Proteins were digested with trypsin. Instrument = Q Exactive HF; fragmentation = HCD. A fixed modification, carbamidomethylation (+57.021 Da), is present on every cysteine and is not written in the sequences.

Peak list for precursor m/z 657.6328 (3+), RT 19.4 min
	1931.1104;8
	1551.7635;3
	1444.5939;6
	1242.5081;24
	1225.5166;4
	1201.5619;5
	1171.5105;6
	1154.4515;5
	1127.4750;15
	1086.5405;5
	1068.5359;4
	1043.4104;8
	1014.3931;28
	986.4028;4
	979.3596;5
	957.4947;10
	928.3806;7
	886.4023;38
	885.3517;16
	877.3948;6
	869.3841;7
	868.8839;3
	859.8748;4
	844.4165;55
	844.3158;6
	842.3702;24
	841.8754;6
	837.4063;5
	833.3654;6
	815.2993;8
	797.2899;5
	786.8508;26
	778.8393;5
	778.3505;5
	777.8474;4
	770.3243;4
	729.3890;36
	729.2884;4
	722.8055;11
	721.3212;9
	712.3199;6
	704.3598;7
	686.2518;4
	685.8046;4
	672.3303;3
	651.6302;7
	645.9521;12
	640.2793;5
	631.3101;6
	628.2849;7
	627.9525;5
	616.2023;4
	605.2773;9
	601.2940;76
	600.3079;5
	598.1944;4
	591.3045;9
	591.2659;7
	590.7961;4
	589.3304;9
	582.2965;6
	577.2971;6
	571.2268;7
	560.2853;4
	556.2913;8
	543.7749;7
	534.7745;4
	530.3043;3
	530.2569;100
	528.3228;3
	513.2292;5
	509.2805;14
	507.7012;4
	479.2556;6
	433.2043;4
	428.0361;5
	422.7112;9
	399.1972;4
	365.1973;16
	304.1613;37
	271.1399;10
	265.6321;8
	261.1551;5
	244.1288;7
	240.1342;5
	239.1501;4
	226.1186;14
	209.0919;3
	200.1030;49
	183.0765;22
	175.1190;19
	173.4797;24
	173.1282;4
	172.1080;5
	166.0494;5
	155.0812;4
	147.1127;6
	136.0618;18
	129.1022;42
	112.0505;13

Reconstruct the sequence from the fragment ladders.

Precursor neutral mass is 1969.877 Da (m/z 657.6328, charge state 3+).

y ions: C-terminus first, starting mass water plus a proton (19.018):
y1 175.1190: +156.1012 = R
y2 304.1613: +129.0423 = E
y3 433.2043: +129.0430 = E
y4 530.2569: +97.0526 = P
y5 601.2940: +71.0371 = A
y6 729.3890: +128.0950 = K
y7 844.4165: +115.0275 = D
y8 957.4947: +113.0782 = L/I
y9 1086.5405: +129.0458 = E
y10 1201.5619: +115.0214 = D
y11 1444.5939: +243.0320 = Y(+79.97)
Remaining mass between the last y ion and MH+: 526.29 = an unresolved gap

b-ion series, N-terminus onward, starting at 1.007 (a proton):
b2 200.1030: +199.0957 = maybe A + Q; order not shown
b3 271.1399: +71.0369 = A
b4 399.1972: +128.0573 = Q
b ion 770.3243: +371.1271 = an unresolved gap
b ion 885.3517: +115.0274 = D
b ion 1014.3931: +129.0414 = E
b ion 1127.4750: +113.0819 = L/I
b ion 1242.5081: +115.0331 = D

b 399.1972 plus y 1444.5939 differs from the neutral mass plus two protons by 128.10 = K

These steps get as far as [gap 199.0957]AQKY[Phospho]DELDKAPEER, leaving the gaps open. Mass does not tell L from I, so L stands for either.

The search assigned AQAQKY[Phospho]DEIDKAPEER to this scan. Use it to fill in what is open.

AQ accounts for the 199.0957 gap (calc. 199.096).
Its calculated mass is 1969.878 Da, and the precursor gives 1969.877.

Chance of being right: 99%
Explained peaks:
| m/z | ion |
|---|---|
| 175.1190 | y1 |
| 304.1613 | y2 |
| 433.2043 | y3 |
| 530.2569 | y4 |
| 265.6321 | y4 2+ |
| 601.2940 | y5 |
| 729.3890 | y6 |
| 365.1973 | y6 2+ |
| 844.4165 | y7 |
| 422.7112 | y7 2+ |
| 957.4947 | y8 |
| 479.2556 | y8 2+ |
| 1086.5405 | y9 |
| 543.7749 | y9 2+ |
| 1201.5619 | y10 |
| 1444.5939 | y11 |
| 722.8055 | y11 2+ |
| 786.8508 | y12 2+ |
| 886.4023 | y14 2+ |
| 591.2659 | y14 3+ |
| 200.1030 | b2 |
| 271.1399 | b3 |
| 399.1972 | b4 |
| 770.3243 | b6 |
| 885.3517 | b7 |
| 1014.3931 | b8 |
| 507.7012 | b8 2+ |
| 1127.4750 | b9 |
| 1242.5081 | b10 |
| 685.8046 | b11 2+ |
| 721.3212 | b12 2+ |
| 513.2292 | y4-NH3 |
| 1068.5359 | y9-H2O |
| 534.7745 | y9-H2O 2+ |
| 777.8474 | y12-H2O 2+ |
| 841.8754 | y13-H2O 2+ |
| 842.3702 | y13-NH3 2+ |
| 877.3948 | y14-H2O 2+ |
| 183.0765 | b2-NH3 |
| 509.2805 | b5-H2O |
| 712.3199 | b12-H2O 2+ |
| 172.1080 | a2 |
| 986.4028 | a8 |
| 651.6302 | precursor-H2O 3+ |
| 244.1288 | int(DK) |
| 571.2268 | int(AQKY[Phospho]) |
| 616.2023 | int(KY[Phospho]DE) |
| 778.3505 | y12-H2O 2+ M+1 |